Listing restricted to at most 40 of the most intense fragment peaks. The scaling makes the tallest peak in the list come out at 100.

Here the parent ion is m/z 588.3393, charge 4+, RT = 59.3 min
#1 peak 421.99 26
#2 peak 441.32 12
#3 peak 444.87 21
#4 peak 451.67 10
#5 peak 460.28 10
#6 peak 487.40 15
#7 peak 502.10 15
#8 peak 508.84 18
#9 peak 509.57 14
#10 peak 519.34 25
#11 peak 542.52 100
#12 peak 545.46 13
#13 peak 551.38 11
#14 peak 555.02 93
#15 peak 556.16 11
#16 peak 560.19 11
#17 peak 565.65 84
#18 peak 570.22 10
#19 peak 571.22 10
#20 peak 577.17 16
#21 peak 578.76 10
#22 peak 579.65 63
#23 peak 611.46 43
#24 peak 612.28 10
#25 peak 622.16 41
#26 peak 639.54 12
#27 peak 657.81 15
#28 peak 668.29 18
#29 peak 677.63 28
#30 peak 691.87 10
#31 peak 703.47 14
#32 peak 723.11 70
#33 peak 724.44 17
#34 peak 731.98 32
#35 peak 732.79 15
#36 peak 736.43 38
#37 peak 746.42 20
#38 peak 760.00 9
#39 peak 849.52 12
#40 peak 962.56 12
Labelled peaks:
- y10++, 519.34
- y11++ +A, 555.02
- y12++ +I, 611.46
- y13++ +L, 668.29
- y14++ +A, 703.47
- y15++ +G, 731.98
- y19+++, 639.54
- b8++, 444.87
- b10++ +GA, 508.84
- b11++ +L, 565.65
- b12++ +I, 622.16
Assignment: ALHLKEPVGALIASVQPHEAAAK
ID confidence: fairly high
Molecular formula: C106H176N30O30; Calculated monoisotopic mass: 2349.3169 Da; Bond coverage: 7 of 22; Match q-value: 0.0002; From protein: Probable periplasmic serine endoprotease DegP-like (BAE27_11610, A0A1E7YVL6); Protein positions: 311-333; Residues the ladder does not order: A1-L4, K5-V8, S14-K23

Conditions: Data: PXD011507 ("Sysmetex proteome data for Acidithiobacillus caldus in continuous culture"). The sample was taken from Acidithiobacillus caldus. Conditions of this sample: strain: DSM 8584; genome: GCF_000175575.2; setting: axenic continuous culture, 38 °C; medium: Mackintosh basal salt medium with 5 mM potassium tetrathionate, pH 2.0. The proteins had been digested by trypsin. Mass spectrometer LTQ Orbitrap Elite, fragmentation CID. Expect fragment mass errors of up to 0.5 m/z.